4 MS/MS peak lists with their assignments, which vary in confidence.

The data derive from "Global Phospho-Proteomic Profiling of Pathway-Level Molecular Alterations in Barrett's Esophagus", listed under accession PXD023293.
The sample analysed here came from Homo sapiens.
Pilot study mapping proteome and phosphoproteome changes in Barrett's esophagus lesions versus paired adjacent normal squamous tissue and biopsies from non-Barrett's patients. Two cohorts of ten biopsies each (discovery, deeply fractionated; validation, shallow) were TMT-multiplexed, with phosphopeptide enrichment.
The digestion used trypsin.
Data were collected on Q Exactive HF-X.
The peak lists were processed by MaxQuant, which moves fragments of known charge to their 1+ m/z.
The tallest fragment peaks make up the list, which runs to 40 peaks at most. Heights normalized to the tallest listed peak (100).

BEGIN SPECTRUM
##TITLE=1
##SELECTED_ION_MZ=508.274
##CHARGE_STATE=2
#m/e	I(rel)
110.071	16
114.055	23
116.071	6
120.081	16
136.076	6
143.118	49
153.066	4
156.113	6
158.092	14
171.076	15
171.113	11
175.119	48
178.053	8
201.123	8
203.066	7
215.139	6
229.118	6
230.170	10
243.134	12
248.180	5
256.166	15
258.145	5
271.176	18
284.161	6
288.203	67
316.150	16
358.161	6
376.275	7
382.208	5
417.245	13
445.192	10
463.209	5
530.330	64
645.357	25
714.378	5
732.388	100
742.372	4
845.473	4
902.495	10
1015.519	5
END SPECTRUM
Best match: [Acetyl]-AGLSDLELR
ID confidence: 99%
Modifications: acetylation on the N-terminus
Monoisotopic mass: 1014.5346 Da
Backbone bonds with an ion: 8 of 8
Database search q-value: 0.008
Ion assignments: b1 = 114.055 | internal GL-CO = 143.118 | b2-H2O = 153.066 | y1-NH3 = 158.092 | b2 = 171.076 | internal GL = 171.113 | y1 = 175.119 | internal LS = 201.123 | internal SD = 203.066 | internal LE-CO = 215.139 | internal DL = 229.118 | internal LE = 243.134 | a3 = 256.166 | internal GLS = 258.145 | y2-NH3 = 271.176 | b3 = 284.161 | y2 = 288.203 | internal LSD = 316.150 | internal DLE = 358.161 | y3 = 417.245 | internal SDLE = 445.192 | y4 = 530.330 | y5 = 645.357 | y6-H2O = 714.378 | y6 = 732.388 | y7 = 845.473 | y8 = 902.495

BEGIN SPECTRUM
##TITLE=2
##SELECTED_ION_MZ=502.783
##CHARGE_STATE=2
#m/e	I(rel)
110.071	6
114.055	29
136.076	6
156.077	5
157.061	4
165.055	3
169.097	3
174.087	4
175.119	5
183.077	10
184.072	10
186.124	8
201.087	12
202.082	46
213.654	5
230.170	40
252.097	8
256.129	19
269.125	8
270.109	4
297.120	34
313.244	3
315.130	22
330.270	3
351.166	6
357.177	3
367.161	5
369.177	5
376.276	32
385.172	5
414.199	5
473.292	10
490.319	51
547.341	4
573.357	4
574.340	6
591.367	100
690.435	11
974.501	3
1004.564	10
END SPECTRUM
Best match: [Acetyl]-ASNVTNK[TMT6plex]
ID confidence: 90%
Modifications: acetylation on the N-terminus and a TMT 6/10/11-plex tag on K7
Monoisotopic mass: 1003.5501 Da
Backbone bonds with an ion: 6 of 6
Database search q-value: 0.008
Ion assignments: b1 = 114.055 | internal SN-CO = 174.087 | b2-H2O = 183.077 | internal SN-H2O = 184.072 | b2 = 201.087 | internal SN = 202.082 | cleaved tag = 230.170 | b3-H2O = 297.120 | b3 = 315.130 | y1 = 376.276 | b4 = 414.199 | y2-NH3 = 473.292 | y2 = 490.319 | y3-H2O = 573.357 | y3-NH3 = 574.340 | y3 = 591.367 | y4 = 690.435 | precursor = 1004.564

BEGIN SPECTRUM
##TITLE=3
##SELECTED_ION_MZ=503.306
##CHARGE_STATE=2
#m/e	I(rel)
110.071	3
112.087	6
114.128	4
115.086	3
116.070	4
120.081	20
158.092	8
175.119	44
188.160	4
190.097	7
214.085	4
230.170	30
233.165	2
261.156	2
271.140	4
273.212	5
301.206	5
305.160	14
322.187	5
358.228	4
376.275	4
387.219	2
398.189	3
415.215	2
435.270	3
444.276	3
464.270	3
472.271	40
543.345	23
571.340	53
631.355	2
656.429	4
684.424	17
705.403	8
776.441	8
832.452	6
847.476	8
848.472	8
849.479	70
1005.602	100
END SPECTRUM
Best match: [TMT6plex]-AGNVIFR
ID confidence: 85%
Modifications: a TMT 6/10/11-plex tag on the N-terminus
Monoisotopic mass: 1004.5970 Da
Backbone bonds with an ion: 6 of 6
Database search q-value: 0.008
Ion assignments: Imm-R-NH3 = 112.087 | Imm-F = 120.081 | y1-NH3 = 158.092 | y1 = 175.119 | cleaved tag = 230.170 | internal GNV = 271.140 | a1 = 273.212 | b1 = 301.206 | y2-NH3 = 305.160 | y2 = 322.187 | b2 = 358.228 | y3 = 435.270 | a3 = 444.276 | b3 = 472.271 | a4 = 543.345 | b4 = 571.340 | y5-NH3 = 631.355 | a5 = 656.429 | b5 = 684.424 | y6 = 705.403 | precursor = 1005.602

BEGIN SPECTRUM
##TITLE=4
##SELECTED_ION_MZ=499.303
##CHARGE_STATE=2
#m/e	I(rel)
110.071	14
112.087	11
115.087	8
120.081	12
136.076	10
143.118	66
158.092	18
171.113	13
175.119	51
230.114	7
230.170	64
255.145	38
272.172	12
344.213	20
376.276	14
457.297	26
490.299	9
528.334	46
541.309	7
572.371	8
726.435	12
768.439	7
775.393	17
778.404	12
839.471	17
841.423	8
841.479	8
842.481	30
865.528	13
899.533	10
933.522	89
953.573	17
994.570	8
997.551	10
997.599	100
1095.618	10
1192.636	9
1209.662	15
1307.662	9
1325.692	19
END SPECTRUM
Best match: [TMT6plex]-NLAPTPR
ID confidence: 65%
Ion assignments: Imm-R-NH3 = 112.087 | y1-NH3 = 158.092 | y1 = 175.119 | cleaved tag = 230.170 | y2-NH3 = 255.145 | y2 = 272.172 | b1 = 344.213 | b2 = 457.297 | precursor-H2O++ = 490.299 | b3 = 528.334 | y5 = 541.309 | b5 = 726.435 | precursor = 997.599